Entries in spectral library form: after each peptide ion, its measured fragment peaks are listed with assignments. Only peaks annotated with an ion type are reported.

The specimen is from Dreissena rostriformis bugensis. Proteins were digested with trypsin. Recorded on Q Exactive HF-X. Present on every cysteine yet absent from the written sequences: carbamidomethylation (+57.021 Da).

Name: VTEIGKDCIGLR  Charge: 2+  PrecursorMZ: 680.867
#1 (102.056,13) = imm(E)
#2 (112.087,7) = imm(R-NH3)
#3 (133.043,7) = imm(C(cam))
#4 (158.093,15) = y1-NH3
#5 (173.129,30) = a2
#6 (175.119,74) = y1
#7 (183.113,38) = b2-H2O
#8 (201.124,26) = b2
#9 (271.178,11) = y2-NH3
#10 (288.203,25) = y2
#11 (312.156,47) = b3-H2O
#12 (330.167,18) = b3
#13 (345.227,9) = y3
#14 (458.312,8) = y4
#15 (459.745,11) = y8^2+
#16 (516.286,21) = y9^2+
#17 (571.804,13) = y10-H2O^2+
#18 (572.305,14) = y10-NH3^2+
#19 (580.812,12) = y10^2+
#20 (618.339,31) = y5
#21 (631.331,24) = y11^2+
#22 (631.834,26) = y11^2+ isotope
#23 (671.856,13) = p-H2O^2+
#24 (733.364,39) = y6
#25 (861.460,16) = y7
#26 (901.469,8) = y8-NH3
#27 (918.483,100) = y8
#28 (1031.569,27) = y9
#29 (1160.598,25) = y10
Match confidence: 99%

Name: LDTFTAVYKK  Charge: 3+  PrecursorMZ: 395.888
#1 (120.081,84) = imm(F)
#2 (129.102,100) = y1-H2O
#3 (130.086,18) = y1-NH3
#4 (136.076,24) = imm(Y)
#5 (147.113,36) = y1
#6 (201.124,44) = a2
#7 (229.119,30) = b2
#8 (257.198,8) = y2-H2O
#9 (272.160,17) = int. TAV
#10 (275.208,35) = y2
#11 (302.150,7) = int. FTA-H2O
#12 (320.160,3) = int. FTA
#13 (330.164,4) = b3
#14 (391.234,4) = int. VYK
#15 (428.749,4) = y7^2+
#16 (435.223,6) = int. TAVY
#17 (438.271,31) = y3
#18 (527.781,4) = y9-H2O^2+
#19 (537.341,15) = y4
#20 (608.376,26) = y5
#21 (709.424,43) = y6
#22 (856.492,10) = y7
Match confidence: 99%

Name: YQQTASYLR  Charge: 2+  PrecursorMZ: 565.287
#1 (101.071,9) = imm(Q)
#2 (136.076,100) = imm(Y)
#3 (158.093,4) = y1-NH3
#4 (175.119,28) = y1
#5 (271.177,4) = y2-NH3
#6 (275.103,10) = b2-NH3
#7 (288.204,5) = y2
#8 (292.129,22) = b2
#9 (410.719,4) = y7-H2O^2+
#10 (451.265,5) = y3
#11 (474.749,9) = y8-H2O^2+
#12 (475.244,7) = y8-NH3^2+
#13 (538.300,14) = y4
#14 (609.335,15) = y5
#15 (710.384,31) = y6
#16 (820.436,9) = y7-H2O
#17 (821.419,13) = y7-NH3
#18 (838.442,60) = y7
#19 (949.472,13) = y8-NH3
Match confidence: 99%

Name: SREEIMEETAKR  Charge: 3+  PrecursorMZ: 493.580
#1 (102.055,54) = imm(E)
#2 (104.053,57) = imm(M)
#3 (158.092,13) = y1-NH3
#4 (175.120,100) = y1
#5 (238.153,9) = y4^2+
#6 (293.670,10) = y5-H2O^2+
#7 (303.213,13) = y2
#8 (374.251,18) = y3
#9 (474.228,13) = a4
#10 (475.299,51) = y4
#11 (487.581,13) = p-H2O^3+
#12 (502.227,93) = b4
#13 (586.332,13) = y5-H2O
#14 (587.321,16) = y5-NH3
#15 (604.342,57) = y5
#16 (615.312,91) = b5
#17 (715.375,19) = y6-H2O
#18 (716.365,14) = y6-NH3
#19 (733.388,63) = y6
#20 (746.352,42) = b6
#21 (864.419,20) = y7
#22 (875.390,19) = b7
Match confidence: 99%